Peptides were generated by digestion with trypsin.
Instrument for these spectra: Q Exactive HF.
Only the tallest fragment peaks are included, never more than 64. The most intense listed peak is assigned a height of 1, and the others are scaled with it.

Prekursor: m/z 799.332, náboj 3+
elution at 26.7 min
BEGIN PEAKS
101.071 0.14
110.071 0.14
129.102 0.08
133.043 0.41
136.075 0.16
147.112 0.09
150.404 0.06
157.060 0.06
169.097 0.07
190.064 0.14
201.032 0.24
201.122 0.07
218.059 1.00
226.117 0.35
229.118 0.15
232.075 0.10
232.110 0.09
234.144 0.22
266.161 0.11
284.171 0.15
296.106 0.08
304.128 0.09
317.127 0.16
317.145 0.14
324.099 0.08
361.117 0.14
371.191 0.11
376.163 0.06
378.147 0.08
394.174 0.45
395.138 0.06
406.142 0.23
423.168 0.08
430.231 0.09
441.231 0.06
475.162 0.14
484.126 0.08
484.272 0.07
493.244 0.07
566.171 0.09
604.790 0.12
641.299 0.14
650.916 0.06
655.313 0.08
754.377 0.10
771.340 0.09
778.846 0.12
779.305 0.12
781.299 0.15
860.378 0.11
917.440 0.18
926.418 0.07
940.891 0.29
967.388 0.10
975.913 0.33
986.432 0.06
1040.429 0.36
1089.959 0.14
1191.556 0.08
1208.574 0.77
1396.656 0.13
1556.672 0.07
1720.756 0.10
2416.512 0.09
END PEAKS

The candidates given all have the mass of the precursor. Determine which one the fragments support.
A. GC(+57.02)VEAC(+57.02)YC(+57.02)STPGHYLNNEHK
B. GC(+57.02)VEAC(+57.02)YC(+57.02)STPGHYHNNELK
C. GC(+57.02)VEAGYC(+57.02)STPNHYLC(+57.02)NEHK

A, peptide GC(+57.02)VEAC(+57.02)YC(+57.02)STPGHYLNNEHK. Looking at matched b and y ions, we get 17 for A, 15 for B and 7 for C.

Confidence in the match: very strong
Ion assignments:
| m/z | ion |
|---|---|
| 147.112 | y1 |
| 284.171 | y2 |
| 641.299 | y5 |
| 754.377 | y6 |
| 917.440 | y7 |
| 1208.574 | y10 |
| 604.790 | y10^2 |
| 655.313 | y11^2 |
| 1396.656 | y12 |
| 1556.672 | y13 |
| 778.846 | y13^2 |
| 860.378 | y14^2 |
| 975.913 | y16^2 |
| 1040.429 | y17^2 |
| 1089.959 | y18^2 |
| 218.059 | b2 |
| 317.127 | b3 |
| 129.102 | y1-H2O |
| 266.161 | y2-H2O |
| 1191.556 | y10-NH3 |
| 967.388 | y16-NH3^2 |
| 190.064 | a2 |
| 201.122 | VE-CO internal |
| 229.118 | VE internal |
| 232.075 | AC(+57.02) internal |
| 296.106 | C(+57.02)Y-CO internal |
| 324.099 | C(+57.02)Y internal |
| 361.117 | EAC(+57.02) internal |
| 395.138 | AC(+57.02)Y internal |
| 484.126 | C(+57.02)YC(+57.02) internal |
| 110.071 | immonium H |
| 133.043 | immonium C(cam) |
| 136.075 | immonium Y |